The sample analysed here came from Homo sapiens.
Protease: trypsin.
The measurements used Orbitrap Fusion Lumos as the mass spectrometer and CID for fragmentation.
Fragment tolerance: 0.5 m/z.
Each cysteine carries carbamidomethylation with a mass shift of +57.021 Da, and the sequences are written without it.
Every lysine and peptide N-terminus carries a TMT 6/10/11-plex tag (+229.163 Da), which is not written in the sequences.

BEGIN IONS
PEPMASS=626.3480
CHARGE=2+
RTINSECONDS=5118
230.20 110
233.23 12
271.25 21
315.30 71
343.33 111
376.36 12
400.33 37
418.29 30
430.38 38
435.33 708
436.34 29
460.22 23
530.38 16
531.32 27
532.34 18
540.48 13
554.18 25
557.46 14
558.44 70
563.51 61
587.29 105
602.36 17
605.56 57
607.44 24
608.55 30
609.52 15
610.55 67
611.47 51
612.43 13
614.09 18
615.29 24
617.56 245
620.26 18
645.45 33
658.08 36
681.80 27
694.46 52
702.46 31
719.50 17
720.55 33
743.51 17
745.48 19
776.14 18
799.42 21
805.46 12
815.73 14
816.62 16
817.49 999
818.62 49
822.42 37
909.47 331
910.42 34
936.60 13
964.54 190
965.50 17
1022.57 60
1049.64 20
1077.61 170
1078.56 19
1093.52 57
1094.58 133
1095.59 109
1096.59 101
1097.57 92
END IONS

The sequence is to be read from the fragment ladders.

For the precursor at m/z 626.3480 in charge state 2+, the neutral mass is 1250.681 Da.

y ladder (C-terminus first), start = water + proton (19.018):
y ion 435.33: +416.31 = an unassigned stretch
y ion 607.44: +172.11 = tentatively A + T, or D + G, order unknown
y ion 694.46: +87.02 = S
y ion 822.42: +127.96 = Q
y ion 909.47: +87.05 = S
From the last y ion up to MH+: 342.22 = L/I with the terminal +229.16

b series from the N-terminal end, starting value H+ (1.007):
b1 343.33: +342.32 = L/I with the terminal +229.16
b2 430.38: +87.05 = S
b3 558.44: +128.06 = Q
b4 645.45: +87.01 = S
b5 702.46: +57.01 = G
b6 817.49: +115.03 = D
b7 964.54: +147.05 = F
b8 1077.61: +113.07 = L/I
The whole peptide (MH+ - H2O) lies 156.07 above the last b ion, matching R

The peptide in the match is ISQSGDFLR, at 1250.682 Da by calculation. Telling L from I takes more than these masses.

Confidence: secure, 99%
Fragment assignments: y2-NH3 (271.25) | a1 (315.30) | b1 (343.33) | y3-NH3 (418.29) | b2 (430.38) | y3 (435.33) | y3 iso1 (436.34) | b3 (558.44) | y5 (607.44) | parent-H2O++ (617.56) | b4 (645.45) | y6 (694.46) | b5 (702.46) | b6-H2O (799.42) | b6 (817.49) | b6 iso1 (818.62) | y7 (822.42) | y8 (909.47) | y8 iso1 (910.42) | b7 (964.54) | b7 iso1 (965.50) | a8 (1049.64) | b8 (1077.61) | b8 iso1 (1078.56)